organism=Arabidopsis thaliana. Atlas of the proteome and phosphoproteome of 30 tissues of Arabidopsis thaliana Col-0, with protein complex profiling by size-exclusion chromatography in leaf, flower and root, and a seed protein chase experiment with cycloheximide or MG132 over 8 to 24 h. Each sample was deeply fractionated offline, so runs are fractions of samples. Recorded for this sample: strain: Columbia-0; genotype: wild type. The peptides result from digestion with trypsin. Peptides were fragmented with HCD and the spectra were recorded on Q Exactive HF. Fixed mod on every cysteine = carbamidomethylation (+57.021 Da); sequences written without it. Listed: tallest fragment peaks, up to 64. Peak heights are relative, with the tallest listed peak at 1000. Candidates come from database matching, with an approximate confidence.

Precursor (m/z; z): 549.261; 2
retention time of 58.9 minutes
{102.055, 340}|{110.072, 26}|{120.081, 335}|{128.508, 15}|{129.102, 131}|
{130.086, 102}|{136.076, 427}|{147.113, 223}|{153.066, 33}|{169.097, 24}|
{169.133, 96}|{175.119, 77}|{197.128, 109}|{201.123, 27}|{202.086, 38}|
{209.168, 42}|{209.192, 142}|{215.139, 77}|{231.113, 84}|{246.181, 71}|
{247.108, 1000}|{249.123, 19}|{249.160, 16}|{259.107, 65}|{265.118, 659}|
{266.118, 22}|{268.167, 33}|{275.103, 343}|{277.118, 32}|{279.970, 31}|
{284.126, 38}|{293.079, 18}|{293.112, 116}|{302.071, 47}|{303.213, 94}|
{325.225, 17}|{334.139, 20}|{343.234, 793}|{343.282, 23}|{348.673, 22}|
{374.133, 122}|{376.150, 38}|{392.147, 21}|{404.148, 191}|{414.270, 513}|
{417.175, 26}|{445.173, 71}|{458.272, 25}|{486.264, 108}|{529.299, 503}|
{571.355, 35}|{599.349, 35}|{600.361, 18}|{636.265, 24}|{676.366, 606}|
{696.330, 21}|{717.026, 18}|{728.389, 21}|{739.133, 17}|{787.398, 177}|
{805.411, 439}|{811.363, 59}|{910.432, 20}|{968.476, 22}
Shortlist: {"EYEFDAPVK": "very high, 99%"}
Formula: C51H72N10O17
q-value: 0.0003
Precursor neutral mass: 1096.507 Da
Residues whose order the peaks leave open: none
Fragment assignments:
| m/z | ion |
|---|---|
| 343.234 | y3 |
| 265.118 | a2 |
| 676.366 | y6 |
| 414.270 | y4 |
| 529.299 | y5 |
| 805.411 | y7 |
| 136.076 | imm(Y) |
| 275.103 | b2-H2O |
| 102.055 | a1 |
| 120.081 | imm(F) |
| 147.113 | y1 |
| 404.148 | b3-H2O |
| 787.398 | y7-H2O |
| 129.102 | y1-H2O |
| 374.133 | int(EFD-H2O) |
| 293.112 | b2 |
| 197.128 | int(PV) |
| 130.086 | y1-NH3 |
| 169.133 | int(PV-CO) |
| 246.181 | y2 |
| 259.107 | int(EF-H2O) |
| 284.126 | int(DAP) |
| 268.167 | int(APV) |
| 277.118 | int(EF) |
| 169.097 | int(AP) |
| 968.476 | y8 |
| 392.147 | int(EFD) |
| 334.139 | int(FDA) |
| 249.123 | int(EF-CO) |
| 325.225 | y3-H2O |